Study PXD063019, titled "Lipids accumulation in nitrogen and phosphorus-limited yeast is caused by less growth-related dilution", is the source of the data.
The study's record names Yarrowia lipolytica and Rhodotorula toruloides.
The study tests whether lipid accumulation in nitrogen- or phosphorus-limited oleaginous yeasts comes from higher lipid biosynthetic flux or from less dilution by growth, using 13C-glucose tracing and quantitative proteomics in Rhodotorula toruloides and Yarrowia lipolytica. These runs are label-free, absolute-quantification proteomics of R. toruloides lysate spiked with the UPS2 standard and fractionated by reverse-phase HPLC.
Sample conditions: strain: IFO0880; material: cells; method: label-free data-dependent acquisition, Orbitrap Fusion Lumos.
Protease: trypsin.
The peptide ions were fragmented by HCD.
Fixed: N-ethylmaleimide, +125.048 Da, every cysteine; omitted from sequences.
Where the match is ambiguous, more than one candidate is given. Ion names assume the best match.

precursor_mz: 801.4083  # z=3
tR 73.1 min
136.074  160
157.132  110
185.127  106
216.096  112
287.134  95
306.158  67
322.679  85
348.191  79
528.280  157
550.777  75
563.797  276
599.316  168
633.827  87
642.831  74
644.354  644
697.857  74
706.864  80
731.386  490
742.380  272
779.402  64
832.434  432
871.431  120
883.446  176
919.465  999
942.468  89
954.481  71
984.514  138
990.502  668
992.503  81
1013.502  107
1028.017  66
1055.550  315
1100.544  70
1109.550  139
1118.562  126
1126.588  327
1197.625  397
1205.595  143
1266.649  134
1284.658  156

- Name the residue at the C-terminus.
  R, that is, arginine.

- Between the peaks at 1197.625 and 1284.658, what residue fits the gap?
  The step is 87.033; serine (S) has residue mass 87.032 and matches it.

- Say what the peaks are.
  y_2 = 306.158, y_5 = 644.354, y_5²⁺ = 322.679, y_6 = 731.386, y_7 = 832.434, y_8 = 919.465, y_9 = 990.502, y_10 = 1118.562, y_11 = 1205.595, y_19²⁺ = 992.503, y_20²⁺ = 1028.017, y_21²⁺ = 1109.550, b_2 = 185.127, b_3 = 348.191, b_8 = 871.431, b_9 = 984.514, b_10 = 1055.550, b_10²⁺ = 528.280, b_11 = 1126.588, b_11²⁺ = 563.797, b_12 = 1197.625, b_12²⁺ = 599.316, b_13 = 1284.658, b_13²⁺ = 642.831, b_14²⁺ = 706.864, b_15²⁺ = 742.380, y_10-H2O = 1100.544, y_10-H2O²⁺ = 550.777, b_13-H2O = 1266.649, b_13-H2O²⁺ = 633.827, b_14-H2O²⁺ = 697.857, a_2 = 157.132, internal SQ = 216.096, internal ASQ = 287.134, Imm-Y = 136.074

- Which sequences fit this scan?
  - LAYADLSHLAAASQASTSPLQMR 0.99

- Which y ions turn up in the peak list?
  y2, y5, y6, y7, y8, y9, y10, y11, y19, y20 and y21.